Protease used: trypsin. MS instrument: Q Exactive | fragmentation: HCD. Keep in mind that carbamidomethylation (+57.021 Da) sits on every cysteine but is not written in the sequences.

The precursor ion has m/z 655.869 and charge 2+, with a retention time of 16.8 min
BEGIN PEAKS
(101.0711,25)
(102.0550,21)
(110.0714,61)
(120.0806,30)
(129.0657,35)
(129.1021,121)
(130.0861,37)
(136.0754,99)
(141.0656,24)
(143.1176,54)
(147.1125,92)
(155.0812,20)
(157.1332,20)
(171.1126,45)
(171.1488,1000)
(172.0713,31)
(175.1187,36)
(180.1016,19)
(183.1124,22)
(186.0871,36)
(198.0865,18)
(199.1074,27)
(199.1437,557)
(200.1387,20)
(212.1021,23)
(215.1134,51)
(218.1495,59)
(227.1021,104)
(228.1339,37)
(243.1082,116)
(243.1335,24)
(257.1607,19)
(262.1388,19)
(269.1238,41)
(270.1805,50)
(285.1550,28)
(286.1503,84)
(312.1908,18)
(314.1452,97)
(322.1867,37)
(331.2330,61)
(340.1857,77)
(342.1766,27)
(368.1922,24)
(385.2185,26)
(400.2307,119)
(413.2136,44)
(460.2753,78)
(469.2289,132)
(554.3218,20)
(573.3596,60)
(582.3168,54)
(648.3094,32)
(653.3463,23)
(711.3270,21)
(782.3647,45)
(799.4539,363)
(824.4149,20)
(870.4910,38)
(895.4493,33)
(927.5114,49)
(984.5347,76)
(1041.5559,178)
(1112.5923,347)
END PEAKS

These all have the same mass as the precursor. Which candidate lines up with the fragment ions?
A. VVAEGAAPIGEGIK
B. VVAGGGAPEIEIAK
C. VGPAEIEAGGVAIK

Select B (VVAGGGAPEIEIAK). How many b and y ions does each candidate match? 5 for A, 14 for B and 3 for C.

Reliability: near certain
Assigned peaks: 101.07 [internal AG-CO], 102.06 [E immonium], 129.07 [internal AG], 129.10 [y1-H2O], 130.09 [y1-NH3], 143.12 [internal VA-CO], 147.11 [y1], 171.11 [internal VA], 171.15 [a2], 172.07 [internal GGG], 186.09 [internal AGG], 199.11 [internal PE-CO], 199.14 [b2], 200.14 [y2-H2O], 218.15 [y2], 227.10 [internal PE], 228.13 [internal VAG], 243.11 [internal AGGG], 243.13 [internal EI], 270.18 [b3], 285.16 [internal VAGG], 331.23 [y3], 340.19 [internal PEI], 400.23 [y7^2], 460.28 [y4], 469.23 [internal PEIE], 573.36 [y5], 653.35 [internal PEIEIA], 799.45 [y7], 870.49 [y8], 927.51 [y9], 984.53 [y10], 1041.56 [y11], 1112.59 [y12]